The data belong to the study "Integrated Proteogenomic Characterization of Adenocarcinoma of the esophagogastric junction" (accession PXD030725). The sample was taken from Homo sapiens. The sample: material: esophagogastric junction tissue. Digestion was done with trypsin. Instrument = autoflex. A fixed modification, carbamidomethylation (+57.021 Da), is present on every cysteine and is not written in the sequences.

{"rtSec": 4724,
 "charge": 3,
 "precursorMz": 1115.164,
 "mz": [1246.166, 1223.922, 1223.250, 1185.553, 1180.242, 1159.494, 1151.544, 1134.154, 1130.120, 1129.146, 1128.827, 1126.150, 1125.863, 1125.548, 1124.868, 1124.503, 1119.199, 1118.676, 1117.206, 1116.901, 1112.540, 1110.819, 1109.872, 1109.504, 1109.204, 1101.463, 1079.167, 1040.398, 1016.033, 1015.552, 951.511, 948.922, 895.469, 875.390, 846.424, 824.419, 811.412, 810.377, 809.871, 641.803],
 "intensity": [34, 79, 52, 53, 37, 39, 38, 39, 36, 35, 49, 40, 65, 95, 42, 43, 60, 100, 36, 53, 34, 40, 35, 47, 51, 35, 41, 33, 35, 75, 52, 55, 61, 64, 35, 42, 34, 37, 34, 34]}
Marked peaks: 811.41: y7, 824.42: b8, 1109.50: precursor-17(3+), 1124.50: y10-17, 1159.49: b20(2+)
Peptide matches:
#1 KSDGVHTVETEVGDYMFCFDNTFSTISEK - tentative, 60%
#2 another sequence or form - tentative, 40%